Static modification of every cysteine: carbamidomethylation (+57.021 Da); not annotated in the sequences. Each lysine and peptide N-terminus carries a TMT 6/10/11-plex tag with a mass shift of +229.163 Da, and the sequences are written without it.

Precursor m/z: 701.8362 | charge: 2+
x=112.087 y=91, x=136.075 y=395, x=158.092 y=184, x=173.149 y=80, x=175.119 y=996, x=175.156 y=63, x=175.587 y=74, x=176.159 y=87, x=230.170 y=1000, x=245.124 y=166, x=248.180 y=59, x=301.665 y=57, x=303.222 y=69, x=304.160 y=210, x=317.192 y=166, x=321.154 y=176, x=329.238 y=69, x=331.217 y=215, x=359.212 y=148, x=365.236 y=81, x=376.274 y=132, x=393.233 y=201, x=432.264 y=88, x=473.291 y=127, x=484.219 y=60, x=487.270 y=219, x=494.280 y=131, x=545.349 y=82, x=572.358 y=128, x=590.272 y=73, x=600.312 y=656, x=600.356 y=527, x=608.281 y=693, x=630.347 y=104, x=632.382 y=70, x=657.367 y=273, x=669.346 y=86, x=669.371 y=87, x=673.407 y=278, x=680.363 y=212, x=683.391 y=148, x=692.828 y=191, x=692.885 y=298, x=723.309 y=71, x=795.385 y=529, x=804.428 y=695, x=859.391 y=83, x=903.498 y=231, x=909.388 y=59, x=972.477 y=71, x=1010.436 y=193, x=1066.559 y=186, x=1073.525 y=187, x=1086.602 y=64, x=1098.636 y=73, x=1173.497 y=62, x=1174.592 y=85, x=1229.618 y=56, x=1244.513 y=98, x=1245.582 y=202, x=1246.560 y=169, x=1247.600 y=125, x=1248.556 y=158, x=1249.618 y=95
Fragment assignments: y1 = 175.119 | y5 = 608.281 | y6 = 723.309 | y7 = 909.388 | y8 = 1010.436 | b1 = 393.233 | b2 = 494.280 | b3 = 680.363 | b4 = 795.385 | y1-NH3 = 158.092 | y2-NH3 = 245.124 | y5-H2O = 590.272 | a1 = 365.236 | precursor-H2O++ = 692.828 | imm. R-NH3 = 112.087 | imm. Y = 136.075 | tag ion = 230.170
ID: YTWDQSMSR, 99%
Mods: only the fixed ones | Calculated monoisotopic mass: 1401.6550 Da | Mass error: +2.0 ppm | Bond coverage: 5 of 8 | Observed mass: 1401.658 Da | Order not shown by the fragments: Q5-S8

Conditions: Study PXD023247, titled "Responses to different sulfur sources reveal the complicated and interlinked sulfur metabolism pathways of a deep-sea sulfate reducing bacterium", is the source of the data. The origin of the sample is Oceanidesulfovibrio marinus. The sample: run type: fraction series; strain: CS1; material: cells. Cleaved with trypsin. Instrument and fragmentation method: Q Exactive Plus, HCD.